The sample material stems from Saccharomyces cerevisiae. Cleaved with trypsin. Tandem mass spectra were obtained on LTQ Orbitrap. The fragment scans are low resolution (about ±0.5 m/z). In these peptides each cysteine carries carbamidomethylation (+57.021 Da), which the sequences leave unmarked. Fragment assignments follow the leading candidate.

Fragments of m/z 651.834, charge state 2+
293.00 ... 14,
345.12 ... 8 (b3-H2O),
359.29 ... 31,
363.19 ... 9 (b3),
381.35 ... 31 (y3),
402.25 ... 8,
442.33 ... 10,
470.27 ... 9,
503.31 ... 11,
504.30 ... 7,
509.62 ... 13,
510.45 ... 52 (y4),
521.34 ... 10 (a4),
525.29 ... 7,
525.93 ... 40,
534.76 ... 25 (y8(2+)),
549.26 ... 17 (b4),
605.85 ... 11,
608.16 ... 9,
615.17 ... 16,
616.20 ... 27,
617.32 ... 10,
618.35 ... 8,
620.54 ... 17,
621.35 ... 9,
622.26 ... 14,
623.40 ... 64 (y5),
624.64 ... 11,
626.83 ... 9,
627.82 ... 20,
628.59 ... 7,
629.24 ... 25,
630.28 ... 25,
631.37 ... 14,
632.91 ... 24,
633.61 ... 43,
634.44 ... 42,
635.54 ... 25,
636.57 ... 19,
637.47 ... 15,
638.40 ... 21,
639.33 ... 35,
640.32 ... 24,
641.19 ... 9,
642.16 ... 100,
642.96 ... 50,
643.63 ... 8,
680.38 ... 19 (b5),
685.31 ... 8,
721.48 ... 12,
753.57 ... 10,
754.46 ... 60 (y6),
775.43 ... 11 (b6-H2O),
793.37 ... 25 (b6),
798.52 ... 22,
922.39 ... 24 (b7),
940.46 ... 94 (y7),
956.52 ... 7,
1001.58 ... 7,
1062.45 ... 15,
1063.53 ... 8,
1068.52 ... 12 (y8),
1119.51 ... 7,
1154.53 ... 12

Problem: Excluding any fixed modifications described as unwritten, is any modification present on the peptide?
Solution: Yes (a heavy SILAC label on R10).

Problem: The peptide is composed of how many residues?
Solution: A total of 10 residues.

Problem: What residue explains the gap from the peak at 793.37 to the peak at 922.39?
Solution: The gap amounts to 129.02; the matching residue is glutamate (E) at residue mass 129.04.

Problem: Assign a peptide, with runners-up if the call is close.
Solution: FSQWMIESLR[+6.0201], probability 0.99